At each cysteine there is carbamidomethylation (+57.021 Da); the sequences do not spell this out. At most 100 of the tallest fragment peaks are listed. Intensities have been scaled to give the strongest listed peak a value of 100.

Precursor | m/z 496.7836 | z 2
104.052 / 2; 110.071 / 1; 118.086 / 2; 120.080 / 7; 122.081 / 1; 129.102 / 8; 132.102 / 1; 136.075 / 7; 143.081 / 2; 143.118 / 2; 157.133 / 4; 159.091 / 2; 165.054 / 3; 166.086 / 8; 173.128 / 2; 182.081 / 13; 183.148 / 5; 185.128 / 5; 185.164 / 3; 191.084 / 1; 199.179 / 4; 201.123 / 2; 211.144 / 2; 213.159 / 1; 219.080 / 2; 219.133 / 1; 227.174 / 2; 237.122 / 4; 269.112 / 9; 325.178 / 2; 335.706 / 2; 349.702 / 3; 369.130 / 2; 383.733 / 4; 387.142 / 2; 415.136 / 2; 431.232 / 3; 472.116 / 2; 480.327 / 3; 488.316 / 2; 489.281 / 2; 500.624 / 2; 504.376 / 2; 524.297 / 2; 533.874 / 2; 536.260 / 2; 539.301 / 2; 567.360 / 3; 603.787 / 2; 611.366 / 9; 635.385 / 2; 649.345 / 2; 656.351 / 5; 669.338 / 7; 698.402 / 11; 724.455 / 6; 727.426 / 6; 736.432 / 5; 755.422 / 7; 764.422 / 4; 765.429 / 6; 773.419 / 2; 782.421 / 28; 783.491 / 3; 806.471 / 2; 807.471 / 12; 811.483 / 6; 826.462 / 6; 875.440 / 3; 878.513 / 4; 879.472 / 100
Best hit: LPIRIMSY [0.99]
Elemental formula: C46H77N11O11S
Calculated mass: 991.5525 Da
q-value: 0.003
Peaks accounted for: 879.47 [y7]; 782.42 [y6]; 182.08 [y1]; 698.40 [PIRIMS internal]; 269.11 [y2]; 611.37 [PIRIM internal]; 136.08 [imm(Y)]; 669.34 [y5]; 811.48 [b7]; 724.46 [b6]; 183.15 [a2]; 480.33 [b4]; 783.49 [a7]; 431.23 [y7-H2O^2]; 104.05 [imm(M)]; 211.14 [b2]; 219.08 [MS internal]; 191.08 [MS-CO internal]

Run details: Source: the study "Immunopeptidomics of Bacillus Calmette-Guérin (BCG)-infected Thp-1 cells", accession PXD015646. The sample: organism: Homo sapiens infected with Mycobacterium bovis BCG; strain: THP-1; material: macrophage-like cells (PMA-differentiated); treatment: infection with BCG-GFP; extract: HLA class I-bound peptides (W6/32 immunoprecipitation); fraction: pooled odd HPLC fractions. Prep note: protease digestion skipped. Mass spectrometer: Orbitrap Fusion Lumos.